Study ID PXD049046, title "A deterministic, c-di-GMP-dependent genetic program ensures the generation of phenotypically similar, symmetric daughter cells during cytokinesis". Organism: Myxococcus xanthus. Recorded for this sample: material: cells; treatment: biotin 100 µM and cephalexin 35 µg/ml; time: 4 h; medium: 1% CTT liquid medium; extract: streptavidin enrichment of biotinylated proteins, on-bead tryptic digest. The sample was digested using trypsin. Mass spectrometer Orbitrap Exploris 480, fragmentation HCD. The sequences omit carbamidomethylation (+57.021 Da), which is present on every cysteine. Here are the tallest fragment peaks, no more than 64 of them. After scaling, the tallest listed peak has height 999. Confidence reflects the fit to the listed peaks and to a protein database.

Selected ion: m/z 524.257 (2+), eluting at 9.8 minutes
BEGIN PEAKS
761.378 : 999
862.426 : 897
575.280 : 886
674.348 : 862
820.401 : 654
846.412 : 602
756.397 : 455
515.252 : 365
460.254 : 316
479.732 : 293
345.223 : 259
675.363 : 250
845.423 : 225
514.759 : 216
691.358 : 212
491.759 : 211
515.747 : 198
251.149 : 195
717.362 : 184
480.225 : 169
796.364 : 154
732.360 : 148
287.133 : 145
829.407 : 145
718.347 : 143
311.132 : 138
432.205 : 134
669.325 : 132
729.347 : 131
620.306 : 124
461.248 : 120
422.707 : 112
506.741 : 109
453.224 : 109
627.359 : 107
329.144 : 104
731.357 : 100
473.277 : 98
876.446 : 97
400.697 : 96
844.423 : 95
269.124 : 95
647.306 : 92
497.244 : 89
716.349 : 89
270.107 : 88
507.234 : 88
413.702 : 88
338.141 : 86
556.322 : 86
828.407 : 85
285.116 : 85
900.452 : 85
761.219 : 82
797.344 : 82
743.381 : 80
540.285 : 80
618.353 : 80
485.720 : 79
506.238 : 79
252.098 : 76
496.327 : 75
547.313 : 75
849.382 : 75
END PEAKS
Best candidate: ANTSVDDAVR
Est. probability: 99%
Chemical formula: C41H70N14O18
Matched intensity: 45%
Backbone bonds with an ion: 6 of 9
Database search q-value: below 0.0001
Annotated peaks:
  345.223 y3 +AVR
  460.254 y4 +D
  575.280 y5 +D
  674.348 y6 +V
  761.378 y7 +S
  862.426 y8 +T
  287.133 b3 +ANT
  743.381 y7-18
  844.423 y8-18
  422.707 y8-18^2+
  479.732 y9-18^2+
  480.225 y9-17^2+
  269.124 b3-18
  270.107 b3-17
  515.252 prec-18^2+
  515.747 prec-17^2+